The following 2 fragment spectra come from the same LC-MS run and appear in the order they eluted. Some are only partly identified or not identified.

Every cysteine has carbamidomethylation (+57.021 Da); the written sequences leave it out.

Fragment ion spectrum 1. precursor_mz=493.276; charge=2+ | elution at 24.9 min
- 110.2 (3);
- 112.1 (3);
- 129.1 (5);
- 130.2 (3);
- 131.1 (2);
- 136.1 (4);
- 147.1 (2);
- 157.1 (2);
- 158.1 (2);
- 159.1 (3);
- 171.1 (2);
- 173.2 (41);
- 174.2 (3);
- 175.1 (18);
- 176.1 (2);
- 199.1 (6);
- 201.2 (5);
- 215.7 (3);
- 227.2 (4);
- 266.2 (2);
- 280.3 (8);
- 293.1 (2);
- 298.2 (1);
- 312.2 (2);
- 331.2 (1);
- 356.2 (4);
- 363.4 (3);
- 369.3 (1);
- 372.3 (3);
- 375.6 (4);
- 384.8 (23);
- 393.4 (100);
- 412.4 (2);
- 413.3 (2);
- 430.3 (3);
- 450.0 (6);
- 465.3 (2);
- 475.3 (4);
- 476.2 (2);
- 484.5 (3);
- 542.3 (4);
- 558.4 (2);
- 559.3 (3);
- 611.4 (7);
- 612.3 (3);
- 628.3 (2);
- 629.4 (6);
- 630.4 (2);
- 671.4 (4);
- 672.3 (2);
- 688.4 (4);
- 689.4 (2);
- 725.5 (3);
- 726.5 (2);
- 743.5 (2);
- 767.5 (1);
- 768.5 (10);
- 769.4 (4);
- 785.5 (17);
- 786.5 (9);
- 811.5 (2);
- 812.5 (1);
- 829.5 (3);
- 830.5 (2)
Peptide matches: {"SLPEEVRR": "98%"}
Intensity explained: 60%; Precursor neutral mass: 984.537 Da
Assignments: 393.4: y6++; 173.2: a2+; 175.1: y1+; 785.5: y6+; 768.5: y6-NH3+; 786.5: y6+ M+1; 201.2: b2+; 671.4: y5-NH3+; 688.4: y5+; 769.4: y6-NH3+ M+1; 542.3: y4-NH3+; 430.3: y3+; 559.3: y4+; 158.1: y1-NH3+; 811.5: b7+; 689.4: y5+ M+1; 672.3: y5-NH3+ M+1

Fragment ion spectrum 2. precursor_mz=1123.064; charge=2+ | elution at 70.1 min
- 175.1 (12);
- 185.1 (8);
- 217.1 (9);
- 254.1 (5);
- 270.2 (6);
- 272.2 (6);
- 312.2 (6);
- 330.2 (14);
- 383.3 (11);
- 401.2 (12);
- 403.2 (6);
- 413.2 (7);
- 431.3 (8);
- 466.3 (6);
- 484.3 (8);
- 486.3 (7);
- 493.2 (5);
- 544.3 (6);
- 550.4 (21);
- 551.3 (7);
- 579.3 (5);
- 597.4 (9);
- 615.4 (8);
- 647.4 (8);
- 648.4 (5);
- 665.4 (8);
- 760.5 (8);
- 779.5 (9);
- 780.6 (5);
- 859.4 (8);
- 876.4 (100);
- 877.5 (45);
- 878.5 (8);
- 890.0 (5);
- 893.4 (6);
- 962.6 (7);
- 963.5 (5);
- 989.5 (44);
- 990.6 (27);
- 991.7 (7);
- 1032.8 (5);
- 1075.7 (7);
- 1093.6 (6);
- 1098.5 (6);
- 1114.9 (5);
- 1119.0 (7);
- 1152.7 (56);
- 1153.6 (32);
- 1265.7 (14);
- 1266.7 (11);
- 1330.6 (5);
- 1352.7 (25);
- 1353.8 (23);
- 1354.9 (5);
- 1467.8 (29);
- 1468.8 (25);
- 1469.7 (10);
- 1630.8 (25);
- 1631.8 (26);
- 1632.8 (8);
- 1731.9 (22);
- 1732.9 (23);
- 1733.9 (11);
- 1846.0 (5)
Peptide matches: unassigned
Precursor neutral mass: 2244.113 Da

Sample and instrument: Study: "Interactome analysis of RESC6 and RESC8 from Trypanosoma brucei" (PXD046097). organism=Trypanosoma brucei. Biotin labelling (100 µM, 20 min), mitochondrial isolation, streptavidin bead pulldown, SDS-aided on-bead precipitation and trypsin digestion; nano-LC on a 65 cm CSH C18 column, Orbitrap Fusion Lumos, DDA with HCD and ion trap MS2. Cleaved with trypsin. These are HCD spectra acquired on Orbitrap Fusion Lumos. MS2 resolution: low (0.5 m/z tolerance).